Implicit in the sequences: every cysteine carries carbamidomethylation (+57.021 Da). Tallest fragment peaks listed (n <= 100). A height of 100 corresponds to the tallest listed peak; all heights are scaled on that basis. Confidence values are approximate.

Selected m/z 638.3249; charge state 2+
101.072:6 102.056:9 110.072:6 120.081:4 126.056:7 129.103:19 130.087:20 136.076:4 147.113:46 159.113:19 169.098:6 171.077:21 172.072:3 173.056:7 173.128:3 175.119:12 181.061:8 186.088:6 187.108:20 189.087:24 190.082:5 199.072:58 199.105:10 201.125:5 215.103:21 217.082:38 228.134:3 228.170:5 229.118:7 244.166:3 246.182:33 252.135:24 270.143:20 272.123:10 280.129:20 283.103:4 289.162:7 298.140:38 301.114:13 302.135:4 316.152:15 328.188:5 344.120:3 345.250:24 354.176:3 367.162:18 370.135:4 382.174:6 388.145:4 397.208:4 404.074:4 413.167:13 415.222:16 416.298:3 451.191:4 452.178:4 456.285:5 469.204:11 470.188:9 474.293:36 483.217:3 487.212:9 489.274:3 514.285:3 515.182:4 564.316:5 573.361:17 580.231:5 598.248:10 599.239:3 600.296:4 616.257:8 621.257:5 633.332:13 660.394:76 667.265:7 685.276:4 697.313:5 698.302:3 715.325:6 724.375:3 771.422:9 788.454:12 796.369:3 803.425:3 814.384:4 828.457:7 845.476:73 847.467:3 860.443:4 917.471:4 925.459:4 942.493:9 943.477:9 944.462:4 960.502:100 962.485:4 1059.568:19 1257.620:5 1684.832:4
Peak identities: 101.072 [Imm-Q] | 102.056 [a1] | 129.103 [y1-H2O] | 130.087 [y1-NH3] | 147.113 [y1] | 159.113 [internal SV-CO] | 169.098 [internal SV-H2O] | 173.056 [internal DG] | 186.088 [internal GQ] | 187.108 [internal SV] | 189.087 [a2] | 199.072 [b2-H2O] | 201.125 [internal VE-CO] | 215.103 [internal VD] | 217.082 [b2] | 228.170 [y2-H2O] | 229.118 [internal VE] | 246.182 [y2] | 272.123 [internal VDG] | 298.140 [b3-H2O] | 301.114 [internal DGQ] | 302.135 [internal SVD] | 316.152 [b3] | 328.188 [internal VEV] | 345.250 [y3] | 388.145 [internal DGQS] | 413.167 [b4-H2O] | 415.222 [internal SVEV] | 456.285 [y4-H2O] | 470.188 [b5-H2O] | 474.293 [y4] | 573.361 [y5] | 598.248 [b6-H2O] | 616.257 [b6] | 660.394 [y6] | 685.276 [b7-H2O] | 771.422 [y7-NH3] | 788.454 [y7] | 845.476 [y8] | 942.493 [y9-H2O] | 943.477 [y9-NH3] | 960.502 [y9] | 1059.568 [y10]
Candidates:
1. ESVDGQSVEVVK: 99%
Formula: C53H90N14O22
Theoretical neutral mass: 1274.6354 Da
Precursor mass error: -0.1 ppm
Matched intensity: 71%
Backbone bonds with an ion: 10 of 11
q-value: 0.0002
Protein: Porphobilinogen deaminase (SMACR_07975, A0A8S8ZMP3)
Residues: 284-295
Protein's organism: Sordaria macrospora
Precursor neutral mass: 1274.635 Da
Residues whose order the peaks leave open: E1-S2

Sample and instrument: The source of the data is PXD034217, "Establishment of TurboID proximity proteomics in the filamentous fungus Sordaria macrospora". Sample from Sordaria macrospora. Conditions of this sample: material: mycelium; medium: Sordaria Westergaard's medium with 50 nM biotin and 40 mg/L arginine; time: 4 days growth; treatment: biotin boost 10 µM, 30 min; extract: biotin affinity purification (Strep-Tactin). Proteins were proteolysed with trypsin. Recorded on Q Exactive HF. Fragments with a clear isotope pattern were recalculated as singly charged ions.